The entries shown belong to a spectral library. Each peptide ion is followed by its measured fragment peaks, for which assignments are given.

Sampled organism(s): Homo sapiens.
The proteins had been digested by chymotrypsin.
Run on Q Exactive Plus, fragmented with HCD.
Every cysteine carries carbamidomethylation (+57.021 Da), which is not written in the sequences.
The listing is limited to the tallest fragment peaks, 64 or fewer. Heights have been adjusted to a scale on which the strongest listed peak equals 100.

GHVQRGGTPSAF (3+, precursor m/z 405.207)
103.054 3
110.071 14 imm H
115.086 2
120.081 100 imm F
129.102 11
131.049 3
132.102 2
136.075 12
149.059 3
157.097 2 internal PS-CO
165.054 2
166.086 74 y1
167.081 2 internal PS-H2O
167.093 9 a2
178.061 9
182.081 3
185.091 3 internal PS
195.087 30 b2
237.122 7 y2
238.119 2
294.155 8 b3
305.704 6
346.683 3 b7²⁺
375.193 4
383.208 3
388.199 6 b8-H2O²⁺
397.205 21 b8²⁺
423.718 5
436.725 4 b9-H2O²⁺
445.732 6 b9²⁺
457.731 2
462.725 4
466.738 4
467.233 2
471.238 3
471.731 3
471.899 2
475.249 3
480.242 30 b10-H2O²⁺
489.248 15 b10²⁺
501.761 2
502.266 2
512.762 2
513.350 7
515.760 5 b11-H2O²⁺
524.764 2 b11²⁺
599.323 2
610.401 3
651.811 6
666.331 4
684.342 3
692.350 2 b7
749.378 5
755.397 3
765.401 11
775.392 7 b8-H2O
776.383 2 b8-NH3
783.410 5
793.404 12 b8
826.439 2
836.422 2
854.443 3
959.477 5 b10-H2O
977.494 2 b10
Match probability: 0.99

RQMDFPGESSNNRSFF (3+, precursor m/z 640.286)
102.055 15 imm E
103.054 3
110.072 4
120.081 100 imm F
129.102 16
133.065 5
136.075 9
147.076 4
155.081 12 internal PG
159.092 4
166.086 45 y1
173.128 6
182.081 6
201.123 4
207.112 5 internal SF-CO
210.025 7
235.106 4 internal SF
244.129 12
253.118 3
256.130 4
284.123 20 internal PGE
313.154 6 y2
331.160 4
344.163 3
353.144 4
371.158 3 internal PGES
416.207 4 b3
509.246 3
531.233 69 b4
556.285 3 y4
576.282 4
612.271 6 y11-H2O²⁺
612.770 6 y11-NH3²⁺
621.279 11 y11²⁺
643.277 3
646.292 3
650.310 4 a5
668.403 4
670.329 10 y5
678.301 91 b5
760.337 9 b13²⁺
765.370 4
784.370 17 y6
789.850 5
793.356 3
794.849 6 b14-H2O²⁺
803.852 14 b14²⁺
832.374 27 b7
845.370 4
846.385 3
863.387 26
868.377 5 b15-H2O²⁺
871.403 21 y7
877.387 17 b15²⁺
933.428 4 a8
941.404 4 y8-NH3
958.435 32 y8
961.418 19 b8
1036.615 4
1048.446 3 b9
1087.474 6 y9
1126.493 4 y10-H2O
1144.500 12 y10
1241.552 4 y11
Match probability: 0.99

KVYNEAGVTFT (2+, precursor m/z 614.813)
102.055 9 y1-H2O
110.071 10
120.065 9 y1
120.081 100 imm F
129.102 55
136.076 10 imm Y
177.102 15
183.147 8
205.097 17
213.159 13
214.119 23
221.128 14
240.134 9
249.123 18 y2-H2O
267.133 26 y2
285.192 25
307.807 7
313.186 76
367.233 13
372.149 11 internal NEAG
384.260 14
391.231 9 b3
412.254 34
415.146 9
426.269 23
497.338 9
762.364 12 b7
840.424 14
861.441 15 b8
944.475 17 b9-H2O
962.478 19 b9
1001.724 12
1069.484 10
Match probability: 0.99